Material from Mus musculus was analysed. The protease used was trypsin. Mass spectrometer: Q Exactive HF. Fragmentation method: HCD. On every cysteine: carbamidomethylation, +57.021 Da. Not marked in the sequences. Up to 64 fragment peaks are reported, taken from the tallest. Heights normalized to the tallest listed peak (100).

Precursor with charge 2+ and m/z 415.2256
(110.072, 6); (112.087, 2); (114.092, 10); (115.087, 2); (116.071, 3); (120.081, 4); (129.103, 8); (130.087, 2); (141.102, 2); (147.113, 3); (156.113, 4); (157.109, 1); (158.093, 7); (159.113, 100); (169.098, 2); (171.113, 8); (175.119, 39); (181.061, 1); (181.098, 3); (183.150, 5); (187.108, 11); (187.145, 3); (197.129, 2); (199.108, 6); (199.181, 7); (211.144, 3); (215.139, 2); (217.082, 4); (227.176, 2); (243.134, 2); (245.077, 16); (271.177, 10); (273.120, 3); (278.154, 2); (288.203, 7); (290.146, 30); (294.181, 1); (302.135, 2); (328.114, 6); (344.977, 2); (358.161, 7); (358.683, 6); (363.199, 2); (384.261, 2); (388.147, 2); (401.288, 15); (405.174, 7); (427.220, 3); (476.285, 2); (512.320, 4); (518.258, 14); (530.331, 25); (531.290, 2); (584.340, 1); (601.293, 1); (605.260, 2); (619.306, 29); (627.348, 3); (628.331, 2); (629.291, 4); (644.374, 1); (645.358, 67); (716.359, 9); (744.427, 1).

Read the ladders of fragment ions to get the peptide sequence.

The 2+ precursor ion, m/z 415.2256, has neutral mass 828.437 Da.

y ions, from the C-terminus, starting at water plus a proton (19.018):
y1 175.119: +156.101 = R
y2 290.146: +115.027 = D
y3 405.174: +115.028 = D
y4 518.258: +113.084 = L/I
y5 619.306: +101.048 = T
y6 716.359: +97.053 = P
Gap from the last y ion to MH+: 113.08 = L/I

It matches LPTLDDR, which is 828.434 Da by calculation. The ladders do not distinguish L from I.

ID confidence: almost certain
What each peak is: 175.119 (y1); 290.146 (y2); 405.174 (y3); 518.258 (y4); 619.306 (y5); 716.359 (y6); 358.683 (y6 2+); 211.144 (b2); 157.109 (y1-H2O); 158.093 (y1-NH3); 273.120 (y2-NH3); 388.147 (y3-NH3); 601.293 (y5-H2O); 294.181 (b3-H2O); 183.150 (a2); 427.220 (int. PTLD); 112.087 (immonium R-NH3)